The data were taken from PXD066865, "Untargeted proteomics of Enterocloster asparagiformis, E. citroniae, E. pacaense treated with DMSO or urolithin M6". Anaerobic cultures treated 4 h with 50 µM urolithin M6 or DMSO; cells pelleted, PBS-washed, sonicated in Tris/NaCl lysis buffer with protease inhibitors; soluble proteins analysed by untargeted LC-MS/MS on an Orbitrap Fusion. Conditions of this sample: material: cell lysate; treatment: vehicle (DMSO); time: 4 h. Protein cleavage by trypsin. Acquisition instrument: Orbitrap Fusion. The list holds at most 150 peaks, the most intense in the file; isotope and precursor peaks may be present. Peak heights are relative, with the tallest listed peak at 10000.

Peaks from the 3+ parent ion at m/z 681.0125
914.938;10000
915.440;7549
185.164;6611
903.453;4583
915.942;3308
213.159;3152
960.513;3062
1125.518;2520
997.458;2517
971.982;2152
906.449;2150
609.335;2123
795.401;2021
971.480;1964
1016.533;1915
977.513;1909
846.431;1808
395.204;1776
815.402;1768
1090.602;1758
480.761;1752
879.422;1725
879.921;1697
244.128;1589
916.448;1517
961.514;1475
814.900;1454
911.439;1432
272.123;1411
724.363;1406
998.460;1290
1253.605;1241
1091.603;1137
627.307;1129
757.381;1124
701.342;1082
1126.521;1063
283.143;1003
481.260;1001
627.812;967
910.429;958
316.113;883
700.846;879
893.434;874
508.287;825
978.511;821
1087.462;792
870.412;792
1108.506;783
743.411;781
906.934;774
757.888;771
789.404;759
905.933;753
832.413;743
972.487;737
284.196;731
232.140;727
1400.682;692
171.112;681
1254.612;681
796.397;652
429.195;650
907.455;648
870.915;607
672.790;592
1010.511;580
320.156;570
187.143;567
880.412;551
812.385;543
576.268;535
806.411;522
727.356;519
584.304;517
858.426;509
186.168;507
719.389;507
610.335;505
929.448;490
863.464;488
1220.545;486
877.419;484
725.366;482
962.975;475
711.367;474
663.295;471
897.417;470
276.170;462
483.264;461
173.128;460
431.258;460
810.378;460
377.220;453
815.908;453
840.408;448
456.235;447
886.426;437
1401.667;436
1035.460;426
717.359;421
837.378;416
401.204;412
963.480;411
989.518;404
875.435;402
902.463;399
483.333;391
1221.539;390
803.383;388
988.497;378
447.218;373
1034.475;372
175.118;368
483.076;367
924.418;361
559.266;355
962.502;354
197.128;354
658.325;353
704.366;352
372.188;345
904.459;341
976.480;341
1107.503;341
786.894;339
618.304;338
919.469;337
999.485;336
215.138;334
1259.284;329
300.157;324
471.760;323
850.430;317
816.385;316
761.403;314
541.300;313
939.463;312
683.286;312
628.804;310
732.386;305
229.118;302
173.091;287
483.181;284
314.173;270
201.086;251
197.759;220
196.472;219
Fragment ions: y1 +R (175.118), y2 +G (232.140), y3 +Y (395.204), y4 +I (508.287), y5 +T (609.335), y6 +D (724.363), y7 +A (795.401), y8 +D (910.429), y9 +S (997.458), y10 +Q (1125.518), y11 +K (1253.605), y11 2+ (627.307), y12 +F (1400.682), y12 2+ (700.846), y13 2+ +L (757.381), y14 2+ +D (814.900), y15 2+ +E (879.422), y16 2+ +A (914.938), y17 2+ +L (971.480), b2 +VL (213.159), b3 +A (284.196), y10-H2O (1107.503), y11-H2O 2+ (618.304), y15-H2O 2+ (870.412), y16-H2O 2+ (905.933), y17-NH3 2+ (962.975), b15-NH3 2+ (815.402), a2 (185.164), int(AE-CO) (173.091), int(TI-CO) (187.143), int(TI-H2O) (197.128), int(AE) (201.086), int(TI) (215.138), int(DL) (229.118), int(FK) (276.170), int(LAE) (314.173), int(AED) (316.113), int(ADTI) (401.204), int(LAED) (429.195), a2 M+1 (186.168), y5 M+1 (610.335), y11 2+ M+1 (627.812), y12 2+ M+1 (701.342), y6 M+1 (725.366), y13 2+ M+1 (757.888), y7 M+1 (796.397), b15-NH3 2+ M+1 (815.908), y15-H2O 2+ M+1 (870.915), y15 2+ M+1 (879.921), y16 2+ M+1 (915.440), y16 2+ M+2 (915.942), y16 2+ M+3 (916.448), y17-NH3 2+ M+1 (963.480), y17 2+ M+1 (971.982), y17 2+ M+2 (972.487), y9 M+1 (998.460), y10 M+1 (1126.521), y11 M+1 (1254.612)
Potential peptides: {"VLAEDLFKQSDADTIYGR": "99%"}
Modifications: none
Error: -0.3 ppm
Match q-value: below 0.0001
Protein: dihydrouracil dehydrogenase (NAD(+)) (ygfK, A0A3E2VBH7)
Taxon: Enterocloster citroniae
Measured neutral mass: 2040.016 Da